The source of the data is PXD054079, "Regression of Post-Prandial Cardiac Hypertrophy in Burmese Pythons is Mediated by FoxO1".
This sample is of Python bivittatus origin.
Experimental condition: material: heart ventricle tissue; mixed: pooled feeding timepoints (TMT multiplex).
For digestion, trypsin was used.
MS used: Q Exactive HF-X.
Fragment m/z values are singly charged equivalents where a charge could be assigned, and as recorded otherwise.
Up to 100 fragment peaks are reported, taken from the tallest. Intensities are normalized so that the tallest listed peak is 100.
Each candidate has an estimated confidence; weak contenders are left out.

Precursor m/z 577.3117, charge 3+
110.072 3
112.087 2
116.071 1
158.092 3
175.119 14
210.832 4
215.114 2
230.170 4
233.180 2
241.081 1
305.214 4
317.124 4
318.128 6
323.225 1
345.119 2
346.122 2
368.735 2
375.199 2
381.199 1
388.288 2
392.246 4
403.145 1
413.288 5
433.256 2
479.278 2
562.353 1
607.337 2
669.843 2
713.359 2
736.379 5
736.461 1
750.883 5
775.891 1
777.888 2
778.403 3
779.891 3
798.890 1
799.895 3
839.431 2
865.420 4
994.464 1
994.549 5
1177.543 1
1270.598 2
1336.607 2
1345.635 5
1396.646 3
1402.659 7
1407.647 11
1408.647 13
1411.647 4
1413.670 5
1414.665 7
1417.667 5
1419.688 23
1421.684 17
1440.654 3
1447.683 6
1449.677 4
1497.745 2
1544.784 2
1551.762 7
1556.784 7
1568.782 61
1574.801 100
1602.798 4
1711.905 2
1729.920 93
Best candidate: [TMTpro]-SSQEEEK[TMTpro]ER [0.90]
Calculated monoisotopic mass: 1728.9139 Da | Precursor error: -0.4 ppm | Bonds covered: 7 of 8 | Source protein: Ribonucleoside-diphosphate reductase (RRM1, A0A9F2WE93) | Organism: Python bivittatus | Measured neutral mass: 1728.913 Da
Annotation: {"precursor": 1729.920, "y1": 175.119, "y5": 994.549, "b4": 736.379, "b5": 865.420, "b1": 392.246, "tag ion": 305.214, "y1-17": 158.092, "b8^2": 778.403, "y3^2": 368.735, "b3": 607.337, "Imm-R-17": 112.087, "y6^3": 375.199, "b2": 479.278, "y4^2": 433.256, "y8^2": 669.843, "b6": 994.464, "y3": 736.461}